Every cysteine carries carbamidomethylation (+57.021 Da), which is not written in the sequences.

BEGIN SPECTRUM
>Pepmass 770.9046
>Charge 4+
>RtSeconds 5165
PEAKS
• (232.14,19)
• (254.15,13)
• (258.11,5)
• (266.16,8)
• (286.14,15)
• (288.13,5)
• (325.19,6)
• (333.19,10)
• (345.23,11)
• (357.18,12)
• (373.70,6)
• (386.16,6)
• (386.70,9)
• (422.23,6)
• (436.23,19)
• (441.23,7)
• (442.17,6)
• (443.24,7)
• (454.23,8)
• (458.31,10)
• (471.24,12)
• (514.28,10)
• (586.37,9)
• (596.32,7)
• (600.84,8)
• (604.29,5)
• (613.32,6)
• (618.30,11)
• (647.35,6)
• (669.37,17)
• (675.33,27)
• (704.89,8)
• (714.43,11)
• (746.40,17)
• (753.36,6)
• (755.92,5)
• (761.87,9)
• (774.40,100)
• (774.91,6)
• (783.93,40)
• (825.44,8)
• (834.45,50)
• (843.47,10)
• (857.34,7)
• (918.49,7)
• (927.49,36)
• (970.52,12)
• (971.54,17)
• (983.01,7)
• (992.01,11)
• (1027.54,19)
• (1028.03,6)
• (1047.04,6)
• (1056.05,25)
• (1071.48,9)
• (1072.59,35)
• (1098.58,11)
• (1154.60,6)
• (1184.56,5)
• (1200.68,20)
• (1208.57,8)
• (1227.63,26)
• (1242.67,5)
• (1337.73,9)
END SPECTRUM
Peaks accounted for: 232.14 y2+; 345.23 y3+; 458.31 y4+; 586.37 y5+; 714.43 y6+; 843.47 y7+; 971.54 y8+; 1072.59 y9+; 1200.68 y10+; 600.84 y10++; 1337.73 y11+; 669.37 y11++; 704.89 y12++; 783.93 y14++; 834.45 y15++; 927.49 y16++; 992.01 y17++; 1056.05 y19++; 471.24 b4+; 618.30 b5+; 675.33 b6+; 774.40 b7+; 436.23 b8++; 970.52 b9+; 1027.54 b10+; 514.28 b10++; 1098.58 b11+; 1227.63 b12+; 746.40 y13-H2O++; 825.44 y15-H2O++; 918.49 y16-H2O++; 983.01 y17-H2O++; 1047.04 y19-H2O++; 443.24 a4+; 254.15 int. GVP; 258.11 int. QE; 266.16 int. HK; 288.13 int. WT; 325.19 int. PVGA; 357.18 int. VGAE; 441.23 int. HFGV; 454.23 int. PVGAE
Peptide call: VAYHFGVPVGAEWTGTAHKTQEQQLIGR, probability 99%
Mods: none
Monoisotopic mass: 3079.5628 Da
Error: +8.6 ppm
Explained intensity: 82%
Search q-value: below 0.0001
Neutral mass: 3079.589 Da
Stretches of unproven order: V1-H4, G15-T16, G27-R28

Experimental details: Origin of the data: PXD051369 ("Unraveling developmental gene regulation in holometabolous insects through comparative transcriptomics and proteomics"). Derived from Bombyx mori. Sample details: material: whole animal; time: egg, freshly laid (white); stage: egg. The proteins underwent trypsin digestion. Spectra were acquired by HCD fragmentation; the instrument was Orbitrap Exploris 480.